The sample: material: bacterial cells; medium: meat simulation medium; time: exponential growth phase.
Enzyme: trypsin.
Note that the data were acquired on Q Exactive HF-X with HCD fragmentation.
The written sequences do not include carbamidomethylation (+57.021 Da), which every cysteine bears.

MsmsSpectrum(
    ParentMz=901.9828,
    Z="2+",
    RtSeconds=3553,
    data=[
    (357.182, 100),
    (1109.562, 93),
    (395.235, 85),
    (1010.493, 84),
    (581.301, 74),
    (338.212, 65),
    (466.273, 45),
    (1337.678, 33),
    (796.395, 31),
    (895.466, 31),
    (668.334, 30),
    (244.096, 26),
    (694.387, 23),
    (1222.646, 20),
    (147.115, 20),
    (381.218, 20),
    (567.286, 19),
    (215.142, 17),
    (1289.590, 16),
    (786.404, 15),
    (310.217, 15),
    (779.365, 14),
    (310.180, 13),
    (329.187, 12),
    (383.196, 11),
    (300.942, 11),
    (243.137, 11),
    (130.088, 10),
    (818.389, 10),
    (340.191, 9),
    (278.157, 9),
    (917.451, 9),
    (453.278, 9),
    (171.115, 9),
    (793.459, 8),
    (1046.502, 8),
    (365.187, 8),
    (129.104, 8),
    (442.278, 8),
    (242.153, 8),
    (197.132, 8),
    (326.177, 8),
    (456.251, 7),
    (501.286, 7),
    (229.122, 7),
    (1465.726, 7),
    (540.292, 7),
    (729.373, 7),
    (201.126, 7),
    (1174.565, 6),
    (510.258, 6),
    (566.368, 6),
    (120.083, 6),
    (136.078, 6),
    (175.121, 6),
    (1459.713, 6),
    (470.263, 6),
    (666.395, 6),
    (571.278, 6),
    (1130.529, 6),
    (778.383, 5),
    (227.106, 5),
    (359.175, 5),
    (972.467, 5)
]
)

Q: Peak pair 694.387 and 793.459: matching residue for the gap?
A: The gap equals 99.072 and corresponds to valine (V), which has a residue mass of 99.068.

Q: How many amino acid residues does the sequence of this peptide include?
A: It contains 17 residues.

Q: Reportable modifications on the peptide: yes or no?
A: Yes, it carries cyclisation to pyroglutamate on the N-terminus.

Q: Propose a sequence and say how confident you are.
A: [-17.0265]-QIIGADIVDVQTGEAYK (good)

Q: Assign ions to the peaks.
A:
ion	m/z
internal IGAD	357.182
y10	1109.562
b4	395.235
y9	1010.493
b6	581.301
b3	338.212
b5	466.273
y12	1337.678
y7	796.395
y8	895.466
y6	668.334
internal GAD	244.096
b7	694.387
y11	1222.646
y1	147.115
y3	381.218
y5	567.286
a3	310.217
y7-NH3	779.365
y2	310.180
internal VQT	329.187
y1-NH3	130.088
internal IG	171.115
b8	793.459
y1-H2O	129.104
internal IGA	242.153
a2	197.132
internal DI	229.122
y14	1465.726
internal DI-CO	201.126
y4	510.258
imm(Y)	136.078
a7	666.395
y7-H2O	778.383
Apparently also in the isolation window: ELTGLDQEVYDYVMK, charge 2, m/z 901.94; its peaks: b2 243.137, y2 278.157, y4 540.292, y6 818.389, y7 917.451, y8 1046.502, y9 1174.565, y10 1289.590